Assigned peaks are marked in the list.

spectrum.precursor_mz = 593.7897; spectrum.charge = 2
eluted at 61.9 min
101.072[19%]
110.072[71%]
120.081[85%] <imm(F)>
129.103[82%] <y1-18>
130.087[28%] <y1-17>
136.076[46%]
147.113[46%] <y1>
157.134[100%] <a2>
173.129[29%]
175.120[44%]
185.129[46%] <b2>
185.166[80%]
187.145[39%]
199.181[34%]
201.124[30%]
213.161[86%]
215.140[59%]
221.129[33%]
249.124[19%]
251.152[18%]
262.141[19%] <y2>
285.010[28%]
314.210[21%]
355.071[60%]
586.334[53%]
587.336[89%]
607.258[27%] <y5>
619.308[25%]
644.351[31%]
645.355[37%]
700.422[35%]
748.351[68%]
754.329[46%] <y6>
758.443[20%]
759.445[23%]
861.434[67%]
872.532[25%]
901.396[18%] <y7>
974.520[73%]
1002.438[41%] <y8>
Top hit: AITFFTEDDK (high)
PTMs: none; Mass error: +8.0 ppm; Bond coverage: 6 of 9; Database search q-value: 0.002; Protein match: Probable ATP-dependent RNA helicase DDX52 (DDX52, Q9Y2R4); Precursor neutral mass: 1185.565 Da; Residues the ladder does not order: A1-I2, T6-D8

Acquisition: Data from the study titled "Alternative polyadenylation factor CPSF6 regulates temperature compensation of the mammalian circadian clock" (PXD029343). The sample analysed here came from Homo sapiens. Experimental condition: strain: U-2 OS; material: cells. The protease used was trypsin. Fragmentation by HCD; spectra measured on Q Exactive HF.